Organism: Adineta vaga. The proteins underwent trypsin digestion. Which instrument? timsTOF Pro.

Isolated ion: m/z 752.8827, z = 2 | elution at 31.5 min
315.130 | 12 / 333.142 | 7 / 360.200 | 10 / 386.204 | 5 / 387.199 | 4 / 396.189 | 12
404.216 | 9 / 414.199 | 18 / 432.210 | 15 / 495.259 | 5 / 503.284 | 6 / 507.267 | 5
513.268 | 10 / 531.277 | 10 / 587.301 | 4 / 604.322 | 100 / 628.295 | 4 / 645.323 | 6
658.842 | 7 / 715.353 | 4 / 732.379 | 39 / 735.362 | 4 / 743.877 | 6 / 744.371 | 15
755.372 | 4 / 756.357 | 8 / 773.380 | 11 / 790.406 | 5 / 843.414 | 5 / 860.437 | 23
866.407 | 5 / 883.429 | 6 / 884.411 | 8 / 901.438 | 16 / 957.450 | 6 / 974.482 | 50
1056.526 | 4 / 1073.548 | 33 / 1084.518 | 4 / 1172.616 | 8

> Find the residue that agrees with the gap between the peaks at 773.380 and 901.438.
For a gap of 128.058, the match is glutamine (Q), with residue mass 128.059.

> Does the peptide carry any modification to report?
Modifications to report: none.

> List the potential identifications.
STGSVVNQQPFGGAR - secure

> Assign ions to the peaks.
315.130 b4-H2O
333.142 b4
360.200 y4
404.216 a5
414.199 b5-H2O
432.210 b5
503.284 a6
507.267 y5
513.268 b6-H2O
531.277 b6
604.322 y6
628.295 b7-NH3
645.323 b7
658.842 y13++
715.353 y7-NH3
732.379 y7
743.877 precursor-H2O++
744.371 precursor-NH3++
755.372 b8-H2O
756.357 b8-NH3
773.380 b8
843.414 y8-NH3
860.437 y8
883.429 b9-H2O
884.411 b9-NH3
901.438 b9
957.450 y9-NH3
974.482 y9
1056.526 y10-NH3
1073.548 y10
1172.616 y11